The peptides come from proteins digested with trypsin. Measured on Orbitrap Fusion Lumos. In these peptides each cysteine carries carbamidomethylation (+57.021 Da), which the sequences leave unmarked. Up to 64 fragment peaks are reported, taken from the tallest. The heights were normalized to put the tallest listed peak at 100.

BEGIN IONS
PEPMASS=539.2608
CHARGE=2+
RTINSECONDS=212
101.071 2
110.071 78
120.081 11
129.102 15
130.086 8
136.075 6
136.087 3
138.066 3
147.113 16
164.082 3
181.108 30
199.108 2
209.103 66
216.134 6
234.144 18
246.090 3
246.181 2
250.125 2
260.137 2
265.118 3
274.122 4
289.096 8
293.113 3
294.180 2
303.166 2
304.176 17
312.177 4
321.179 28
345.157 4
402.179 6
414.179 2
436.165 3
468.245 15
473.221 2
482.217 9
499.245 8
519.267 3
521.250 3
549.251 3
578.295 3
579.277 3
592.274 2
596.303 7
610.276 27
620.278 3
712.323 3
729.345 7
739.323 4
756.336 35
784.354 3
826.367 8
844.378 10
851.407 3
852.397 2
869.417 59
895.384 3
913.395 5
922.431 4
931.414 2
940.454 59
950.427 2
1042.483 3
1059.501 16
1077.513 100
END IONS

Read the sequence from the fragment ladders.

Converting the precursor at m/z 539.2608 (2+) to neutral mass gives 1076.507 Da.

From a start of water plus a proton (19.018), the y ions read from the C-terminal end:
y1 147.113: +128.095 = K
y2 234.144: +87.031 = S
y3 321.179: +87.035 = S
y4 468.245: +147.066 = F
y5 596.303: +128.058 = Q
y6 756.336: +160.033 = C(+57.02)
y7 869.417: +113.081 = L/I
y8 940.454: +71.037 = A
MH+ exceeds the last y ion by 137.06, corresponding to H

The b ladder begins at 1.007 (a proton) and is read from the N-terminus:
b2 209.103: +208.096 = a mass that would fit A + H
b4 482.217: +273.114 = a mass that would fit C(+57.02) + L/I, or S + W
b5 610.276: +128.059 = Q
b7 844.378: +234.102 = a mass that would fit A + Y, or F + S, or H + P
b8 931.414: +87.036 = S
From: last b ion; to: whole peptide (MH+ - H2O); difference: 128.09 = K

Matched peptide: HALCQFSSK. Calculated mass: 1076.507 Da. These steps cannot tell L from I.

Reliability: 99%
Fragment ions:
- y1 +K, 147.113
- y2 +S, 234.144
- y3 +S, 321.179
- y4 +F, 468.245
- y5 +Q, 596.303
- y6 +C, 756.336
- y7 +L, 869.417
- y8 +A, 940.454
- b2 +HA, 209.103
- b4 +LC, 482.217
- b5 +Q, 610.276
- b7 +FS, 844.378
- b8 +S, 931.414
- y1-H2O, 129.102
- y1-NH3, 130.086
- y2-H2O, 216.134
- y3-H2O, 303.166
- y5-H2O, 578.295
- y5-NH3, 579.277
- y7-H2O, 851.407
- y7-NH3, 852.397
- b3-H2O, 304.176
- b7-H2O, 826.367
- b7-NH3++, 414.179
- b8-H2O, 913.395
- a2, 181.108
- precursor, 1077.513
- int. LC, 274.122
- int. CQ, 289.096
- int. ALC, 345.157
- int. LCQ, 402.179
- int. CQF, 436.165
- int. LCQF, 549.251
- imm Q, 101.071
- imm H, 110.071
- imm F, 120.081